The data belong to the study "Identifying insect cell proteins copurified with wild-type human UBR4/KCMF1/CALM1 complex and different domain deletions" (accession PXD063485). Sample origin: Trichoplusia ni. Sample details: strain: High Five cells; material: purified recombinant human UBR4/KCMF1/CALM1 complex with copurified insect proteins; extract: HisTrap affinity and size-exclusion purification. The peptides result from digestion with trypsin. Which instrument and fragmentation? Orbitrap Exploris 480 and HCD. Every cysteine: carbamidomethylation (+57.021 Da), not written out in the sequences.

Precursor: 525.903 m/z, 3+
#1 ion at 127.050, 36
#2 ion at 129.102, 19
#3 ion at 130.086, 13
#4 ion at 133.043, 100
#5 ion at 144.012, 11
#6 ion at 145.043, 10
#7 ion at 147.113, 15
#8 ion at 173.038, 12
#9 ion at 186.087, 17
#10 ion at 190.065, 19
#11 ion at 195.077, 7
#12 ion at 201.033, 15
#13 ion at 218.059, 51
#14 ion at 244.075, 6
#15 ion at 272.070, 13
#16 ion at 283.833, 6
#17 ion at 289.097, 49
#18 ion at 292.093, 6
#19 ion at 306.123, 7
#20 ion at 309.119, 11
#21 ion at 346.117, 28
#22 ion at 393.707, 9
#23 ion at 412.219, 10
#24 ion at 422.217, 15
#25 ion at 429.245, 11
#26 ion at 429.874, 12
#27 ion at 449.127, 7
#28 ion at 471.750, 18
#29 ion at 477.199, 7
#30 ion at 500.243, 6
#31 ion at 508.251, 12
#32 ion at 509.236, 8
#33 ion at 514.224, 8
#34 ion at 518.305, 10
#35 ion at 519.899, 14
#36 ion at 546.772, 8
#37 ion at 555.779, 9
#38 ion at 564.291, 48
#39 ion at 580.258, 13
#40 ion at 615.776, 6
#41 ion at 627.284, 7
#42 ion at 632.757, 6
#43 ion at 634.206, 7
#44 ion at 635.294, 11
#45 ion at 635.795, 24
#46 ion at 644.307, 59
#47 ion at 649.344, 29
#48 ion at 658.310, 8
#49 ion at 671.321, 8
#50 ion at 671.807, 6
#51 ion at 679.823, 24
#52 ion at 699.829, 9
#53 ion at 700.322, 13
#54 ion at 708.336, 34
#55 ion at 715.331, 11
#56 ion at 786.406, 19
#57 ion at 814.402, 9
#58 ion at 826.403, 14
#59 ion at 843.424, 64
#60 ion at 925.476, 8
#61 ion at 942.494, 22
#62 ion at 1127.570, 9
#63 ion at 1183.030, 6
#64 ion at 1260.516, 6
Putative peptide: CGACGQVGHMRTNK (prob. 0.99)
PTMs: only the fixed ones; Monoisotopic mass: 1574.6864 Da; Intensity explained: 71%; Backbone bonds with an ion: 10 of 13; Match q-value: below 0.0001; Organism: Trichoplusia ni; Measured neutral mass: 1574.687 Da; Residues whose order the peaks leave open: G5-Q6, R11-N13
Assignments: y1-H2O = 129.102, y1-NH3 = 130.086, a1 = 133.043, y1 = 147.113, internal-GQ = 186.087, a2 = 190.065, b2 = 218.059, b3 = 289.097, internal-CGQ = 346.117, y6++ = 393.707, y7++ = 422.217, y11+++ = 429.874, b4 = 449.127, y8++ = 471.750, y4 = 518.305, precursor-H2O+++ = 519.899, y10-NH3++ = 555.779, y10++ = 564.291, b6 = 634.206, y11-NH3++ = 635.795, y11++ = 644.307, y5 = 649.344, y12++ = 679.823, y13-NH3++ = 699.829, y13++ = 708.336, y6 = 786.406, y7-NH3 = 826.403, y7 = 843.424, y8-NH3 = 925.476, y8 = 942.494, y10 = 1127.570